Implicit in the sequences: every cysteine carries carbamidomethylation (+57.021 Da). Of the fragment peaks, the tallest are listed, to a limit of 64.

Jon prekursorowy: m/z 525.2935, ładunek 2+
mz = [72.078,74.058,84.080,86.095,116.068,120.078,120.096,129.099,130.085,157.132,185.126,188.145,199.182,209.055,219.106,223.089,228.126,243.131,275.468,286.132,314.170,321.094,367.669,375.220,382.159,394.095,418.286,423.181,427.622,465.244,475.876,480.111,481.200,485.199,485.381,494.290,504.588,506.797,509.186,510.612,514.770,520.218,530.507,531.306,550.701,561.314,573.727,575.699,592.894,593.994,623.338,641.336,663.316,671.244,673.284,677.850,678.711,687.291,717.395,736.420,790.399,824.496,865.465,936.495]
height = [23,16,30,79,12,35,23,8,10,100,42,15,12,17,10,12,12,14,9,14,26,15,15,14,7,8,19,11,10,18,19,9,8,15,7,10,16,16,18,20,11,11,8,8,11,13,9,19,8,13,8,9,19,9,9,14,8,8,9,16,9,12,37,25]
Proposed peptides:
#1 LAEIESFLK, 90%
Chemical formula: C49H80N10O15 | Calculated mass: 1048.5805 Da | Explained intensity: 40% | Bonds covered: 6 of 8 | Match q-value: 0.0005
Matched peaks:
y4: 494.29
y5 +E: 623.34
y6 +I: 736.42
y7 +E: 865.47
y8 +A: 936.50
b2 +LA: 185.13
b3 +E: 314.17
b7: 790.40
y1-17: 130.09
a2: 157.13
Imm-K-17: 84.08
Imm-L/I: 86.10
Imm-F: 120.08

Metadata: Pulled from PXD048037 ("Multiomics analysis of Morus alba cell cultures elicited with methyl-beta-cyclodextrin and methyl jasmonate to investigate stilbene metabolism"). The material is from Morus alba. Sample conditions: material: suspension culture cells; extract: total protein, phenol extraction, tryptic digest. Proteins were digested with trypsin. Tandem mass spectra were obtained on 6550 iFunnel Q-TOF LC/MS by means of CID fragmentation.